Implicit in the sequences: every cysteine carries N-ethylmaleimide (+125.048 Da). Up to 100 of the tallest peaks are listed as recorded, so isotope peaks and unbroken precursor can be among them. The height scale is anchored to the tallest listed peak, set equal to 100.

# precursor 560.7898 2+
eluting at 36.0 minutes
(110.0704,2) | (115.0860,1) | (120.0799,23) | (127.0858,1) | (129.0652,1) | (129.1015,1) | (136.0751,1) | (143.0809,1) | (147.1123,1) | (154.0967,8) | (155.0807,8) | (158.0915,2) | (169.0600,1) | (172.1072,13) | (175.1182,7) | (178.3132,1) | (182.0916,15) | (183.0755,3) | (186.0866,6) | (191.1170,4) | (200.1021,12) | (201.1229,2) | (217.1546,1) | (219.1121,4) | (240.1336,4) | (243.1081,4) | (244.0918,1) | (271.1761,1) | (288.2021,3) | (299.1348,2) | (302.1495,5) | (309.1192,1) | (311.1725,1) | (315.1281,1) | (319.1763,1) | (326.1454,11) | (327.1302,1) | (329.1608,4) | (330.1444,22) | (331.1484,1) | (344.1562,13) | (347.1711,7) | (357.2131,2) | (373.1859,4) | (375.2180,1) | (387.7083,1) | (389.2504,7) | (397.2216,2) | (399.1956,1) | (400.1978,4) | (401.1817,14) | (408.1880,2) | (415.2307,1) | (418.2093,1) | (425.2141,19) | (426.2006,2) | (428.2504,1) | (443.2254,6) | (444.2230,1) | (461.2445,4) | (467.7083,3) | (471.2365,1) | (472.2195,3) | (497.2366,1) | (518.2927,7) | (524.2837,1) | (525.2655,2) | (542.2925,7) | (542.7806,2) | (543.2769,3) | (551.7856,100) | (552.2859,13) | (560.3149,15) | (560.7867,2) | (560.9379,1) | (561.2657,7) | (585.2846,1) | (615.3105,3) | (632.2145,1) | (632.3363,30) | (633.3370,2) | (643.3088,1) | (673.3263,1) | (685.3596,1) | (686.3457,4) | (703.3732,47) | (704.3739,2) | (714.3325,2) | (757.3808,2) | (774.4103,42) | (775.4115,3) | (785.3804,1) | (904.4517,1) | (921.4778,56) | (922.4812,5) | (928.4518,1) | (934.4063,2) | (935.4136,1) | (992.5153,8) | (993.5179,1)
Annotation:
y1+: 175.12
y2+: 288.20
y3+: 389.25
y4+: 518.29
y5+: 632.34
y6+: 703.37
y7+: 774.41
y7++: 387.71
y8+: 921.48
y8++: 461.24
y9+: 992.52
b2+: 200.10
b3+: 347.17
b4+: 418.21
y1-NH3+: 158.09
y2-NH3+: 271.18
y5-NH3+: 615.31
y6-H2O+: 685.36
y6-NH3+: 686.35
y7-NH3+: 757.38
y8-NH3+: 904.45
b2-H2O+: 182.09
b2-NH3+: 183.08
b3-H2O+: 329.16
b3-NH3+: 330.14
b4-H2O+: 400.20
b4-NH3+: 401.18
b5-H2O+: 471.24
b5-NH3+: 472.22
b9-H2O+: 928.45
a2+: 172.11
a3+: 319.18
precursor-H2O++: 551.79
precursor++: 560.79
internal AA-CO: 115.09
internal AA: 143.08
internal AN: 186.09
internal AF-CO: 191.12
internal AF: 219.11
internal NE: 244.09
internal ANE: 315.13
immonium F: 120.08
b3-NH3+ 13C: 331.15
precursor-H2O++ 13C: 552.29
y5+ 13C: 633.34
y6+ 13C: 704.37
y7+ 13C: 775.41
y8+ 13C: 922.48
y9+ 13C: 993.52
Sequence: QAFAANETLR (confidence 99%)
Modified residues: none | Molecular formula: C48H77N15O16 | Calculated monoisotopic mass: 1119.5673 Da | Explained intensity: 76% | Bonds covered: 9 of 9 | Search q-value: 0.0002 | Stretches of unproven order: none

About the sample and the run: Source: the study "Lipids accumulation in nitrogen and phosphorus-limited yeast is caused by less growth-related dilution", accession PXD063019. Species in the dataset: Yarrowia lipolytica and Rhodotorula toruloides. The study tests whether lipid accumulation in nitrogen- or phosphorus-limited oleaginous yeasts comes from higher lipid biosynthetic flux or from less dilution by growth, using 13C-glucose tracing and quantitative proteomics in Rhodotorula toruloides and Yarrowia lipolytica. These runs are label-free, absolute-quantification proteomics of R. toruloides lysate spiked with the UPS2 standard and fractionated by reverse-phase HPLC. Conditions of this sample: strain: IFO0880; material: cells; method: label-free data-dependent acquisition, Orbitrap Fusion Lumos. Digest: trypsin. Peptide fragmentation: HCD.